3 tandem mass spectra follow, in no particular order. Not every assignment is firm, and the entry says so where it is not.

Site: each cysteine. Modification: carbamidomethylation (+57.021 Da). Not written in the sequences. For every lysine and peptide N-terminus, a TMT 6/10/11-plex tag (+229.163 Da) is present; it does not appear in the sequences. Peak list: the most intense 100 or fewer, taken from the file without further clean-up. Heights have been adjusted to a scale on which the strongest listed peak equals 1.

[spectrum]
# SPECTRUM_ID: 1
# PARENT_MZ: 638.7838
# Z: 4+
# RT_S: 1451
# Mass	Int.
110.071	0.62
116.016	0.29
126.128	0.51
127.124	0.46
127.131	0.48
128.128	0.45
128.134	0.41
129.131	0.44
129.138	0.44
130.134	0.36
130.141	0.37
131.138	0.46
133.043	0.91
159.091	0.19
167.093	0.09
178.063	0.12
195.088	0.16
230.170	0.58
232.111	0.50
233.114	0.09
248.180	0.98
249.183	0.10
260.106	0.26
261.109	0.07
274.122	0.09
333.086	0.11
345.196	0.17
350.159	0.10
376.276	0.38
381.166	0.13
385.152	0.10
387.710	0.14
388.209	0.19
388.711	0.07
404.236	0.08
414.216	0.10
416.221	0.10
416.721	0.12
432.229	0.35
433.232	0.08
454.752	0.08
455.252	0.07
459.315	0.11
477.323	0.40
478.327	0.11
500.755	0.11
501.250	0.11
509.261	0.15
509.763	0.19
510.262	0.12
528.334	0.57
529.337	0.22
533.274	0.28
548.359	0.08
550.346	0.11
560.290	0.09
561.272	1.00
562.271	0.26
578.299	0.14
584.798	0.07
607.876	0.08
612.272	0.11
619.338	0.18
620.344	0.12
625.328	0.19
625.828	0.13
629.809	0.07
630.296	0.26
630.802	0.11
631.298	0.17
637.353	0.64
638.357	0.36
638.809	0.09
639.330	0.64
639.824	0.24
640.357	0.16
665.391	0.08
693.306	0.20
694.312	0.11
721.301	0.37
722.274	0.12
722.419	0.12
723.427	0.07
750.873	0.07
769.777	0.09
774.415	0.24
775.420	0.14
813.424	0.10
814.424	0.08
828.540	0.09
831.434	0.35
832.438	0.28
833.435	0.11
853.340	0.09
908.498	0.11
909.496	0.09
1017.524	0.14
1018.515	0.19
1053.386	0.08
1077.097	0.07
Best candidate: not identified

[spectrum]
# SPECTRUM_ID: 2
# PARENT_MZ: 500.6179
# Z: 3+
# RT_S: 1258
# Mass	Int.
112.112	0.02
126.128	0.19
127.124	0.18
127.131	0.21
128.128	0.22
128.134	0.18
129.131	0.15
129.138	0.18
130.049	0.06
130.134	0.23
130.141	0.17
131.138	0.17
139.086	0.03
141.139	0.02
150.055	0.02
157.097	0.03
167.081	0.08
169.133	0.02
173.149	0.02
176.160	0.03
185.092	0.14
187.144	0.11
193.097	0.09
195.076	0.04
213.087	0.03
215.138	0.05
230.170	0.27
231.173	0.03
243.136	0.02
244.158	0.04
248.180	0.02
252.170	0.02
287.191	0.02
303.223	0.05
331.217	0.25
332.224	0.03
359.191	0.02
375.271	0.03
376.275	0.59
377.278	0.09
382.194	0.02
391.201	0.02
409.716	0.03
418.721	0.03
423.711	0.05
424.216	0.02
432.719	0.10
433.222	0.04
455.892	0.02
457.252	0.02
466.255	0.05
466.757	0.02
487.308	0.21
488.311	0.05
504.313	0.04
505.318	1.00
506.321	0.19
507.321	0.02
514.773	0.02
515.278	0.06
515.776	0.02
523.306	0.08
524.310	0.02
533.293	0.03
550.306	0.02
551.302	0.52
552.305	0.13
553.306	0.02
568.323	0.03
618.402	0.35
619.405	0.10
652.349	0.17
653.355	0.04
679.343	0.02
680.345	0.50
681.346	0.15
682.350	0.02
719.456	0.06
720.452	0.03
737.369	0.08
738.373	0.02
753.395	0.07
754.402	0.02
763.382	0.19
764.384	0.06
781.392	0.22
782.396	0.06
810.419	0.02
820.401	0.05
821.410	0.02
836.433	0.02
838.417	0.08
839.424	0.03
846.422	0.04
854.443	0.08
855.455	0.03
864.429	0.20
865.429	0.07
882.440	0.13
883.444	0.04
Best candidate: not identified

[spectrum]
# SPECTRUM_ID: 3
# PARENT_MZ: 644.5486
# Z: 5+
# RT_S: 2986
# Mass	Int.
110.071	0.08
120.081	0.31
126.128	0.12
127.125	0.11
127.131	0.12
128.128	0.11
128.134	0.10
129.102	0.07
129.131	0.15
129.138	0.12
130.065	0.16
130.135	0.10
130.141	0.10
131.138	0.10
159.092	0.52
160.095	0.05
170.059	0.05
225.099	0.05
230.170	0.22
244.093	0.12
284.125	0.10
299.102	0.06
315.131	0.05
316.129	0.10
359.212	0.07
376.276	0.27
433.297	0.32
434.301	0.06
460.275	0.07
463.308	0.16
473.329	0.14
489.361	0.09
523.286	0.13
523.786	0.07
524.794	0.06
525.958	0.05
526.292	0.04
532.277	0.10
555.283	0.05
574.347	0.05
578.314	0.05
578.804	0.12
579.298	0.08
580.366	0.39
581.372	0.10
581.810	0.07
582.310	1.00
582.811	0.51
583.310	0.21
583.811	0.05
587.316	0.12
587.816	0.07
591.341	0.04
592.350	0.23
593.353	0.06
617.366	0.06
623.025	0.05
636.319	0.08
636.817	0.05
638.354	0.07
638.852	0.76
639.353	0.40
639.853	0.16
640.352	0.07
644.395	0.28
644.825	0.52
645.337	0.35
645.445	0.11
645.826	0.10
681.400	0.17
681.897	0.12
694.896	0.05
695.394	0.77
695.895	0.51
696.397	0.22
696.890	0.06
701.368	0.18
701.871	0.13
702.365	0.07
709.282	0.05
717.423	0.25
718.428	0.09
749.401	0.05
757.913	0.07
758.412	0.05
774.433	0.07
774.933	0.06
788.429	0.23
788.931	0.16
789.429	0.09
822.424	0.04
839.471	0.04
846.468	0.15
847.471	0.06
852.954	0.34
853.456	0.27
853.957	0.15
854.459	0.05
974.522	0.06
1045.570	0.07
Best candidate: SMGGKEDLIWELLN[+0.9840]QAQEHFGK
How sure: 85%
Other possibilities: SMGGKEDLIWELLNQ[+0.9840]AQEHFGK 10%
Same sequence; the site is what is uncertain.
Calculated monoisotopic mass: 3217.7050 Da
Bonds covered: 15 of 21
Ion assignments for the first candidate: 110.071 Imm-H, 120.081 Imm-F, 126.128 reporter ion, 127.125 reporter ion, 127.131 reporter ion, 128.128 reporter ion, 128.134 reporter ion, 129.131 reporter ion, 129.138 reporter ion, 130.135 reporter ion, 130.141 reporter ion, 131.138 reporter ion, 159.092 Imm-W, 160.095 Imm-W M+1, 230.170 whole tag, 244.093 N[+0.9840]Q internal, 315.131 N[+0.9840]QA internal, 316.129 WE internal, 359.212 y4^2+, 376.276 y1, 433.297 y2, 434.301 y2 M+1, 460.275 b5^2+, 523.286 y7^2+, 523.786 y7^2+ M+1, 578.314 y8-H2O^2+, 578.804 y8-NH3^2+, 580.366 y3, 581.372 y3 M+1, 582.310 b7^2+, 582.811 b7^2+ M+1, 583.310 b7^2+ M+2, 583.811 b7^2+ M+3, 587.316 y8^2+, 587.816 y8^2+ M+1, 636.319 y9-NH3^2+, 636.817 y9-NH3^2+ M+1, 638.852 b8^2+, 639.353 b8^2+ M+1, 639.853 b8^2+ M+2, 640.352 b8^2+ M+3, 695.394 b9^2+, 695.895 b9^2+ M+1, 696.397 b9^2+ M+2, 701.368 y10^2+, 701.871 y10^2+ M+1, 717.423 y4, 718.428 y4 M+1, 749.401 y11-NH3^2+, 757.913 y11^2+, 758.412 y11^2+ M+1, 788.429 b10^2+, 788.931 b10^2+ M+1, 789.429 b10^2+ M+2, 822.424 y12^2+, 846.468 y5, 847.471 y5 M+1, 852.954 b11^2+, 853.456 b11^2+ M+1, 853.957 b11^2+ M+2, 854.459 b11^2+ M+3, 974.522 y6, 1045.570 y7

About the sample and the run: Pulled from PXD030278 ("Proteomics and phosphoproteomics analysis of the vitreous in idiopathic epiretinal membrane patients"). Derived from Homo sapiens. Proteins were digested with trypsin. Note that the data were acquired on Orbitrap Exploris 480 with HCD fragmentation.